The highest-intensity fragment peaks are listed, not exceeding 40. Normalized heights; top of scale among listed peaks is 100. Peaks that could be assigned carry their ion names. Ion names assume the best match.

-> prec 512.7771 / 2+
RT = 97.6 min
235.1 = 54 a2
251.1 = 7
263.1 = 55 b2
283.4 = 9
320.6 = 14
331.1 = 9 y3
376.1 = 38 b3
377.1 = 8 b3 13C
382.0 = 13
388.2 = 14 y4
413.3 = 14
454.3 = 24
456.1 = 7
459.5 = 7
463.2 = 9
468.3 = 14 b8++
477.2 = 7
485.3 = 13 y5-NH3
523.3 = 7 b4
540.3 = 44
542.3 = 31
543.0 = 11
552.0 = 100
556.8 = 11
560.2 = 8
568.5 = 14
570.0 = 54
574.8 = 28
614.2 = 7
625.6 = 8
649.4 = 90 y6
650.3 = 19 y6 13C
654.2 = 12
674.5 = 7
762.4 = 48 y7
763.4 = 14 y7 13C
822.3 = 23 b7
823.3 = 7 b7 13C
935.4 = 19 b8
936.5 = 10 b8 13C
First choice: DFLFNGKLA (99%)
PTMs: none | Chemical formula: C49H73N11O13 | Precursor mass error: +0.7 ppm | Explained intensity: 50% | Backbone bonds with an ion: 7 of 8 | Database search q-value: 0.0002

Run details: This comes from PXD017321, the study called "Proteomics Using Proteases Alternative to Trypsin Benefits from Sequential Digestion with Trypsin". Derived from Schizosaccharomyces pombe OY26. Conditions of this sample: strain: oy26; material: whole cell lysate; extract: in-gel digest with AspN. The peptides come from proteins digested with Asp-N. Setup: LTQ Orbitrap Elite, CID. Fragments were measured at unit resolution, so match them within 0.5 m/z.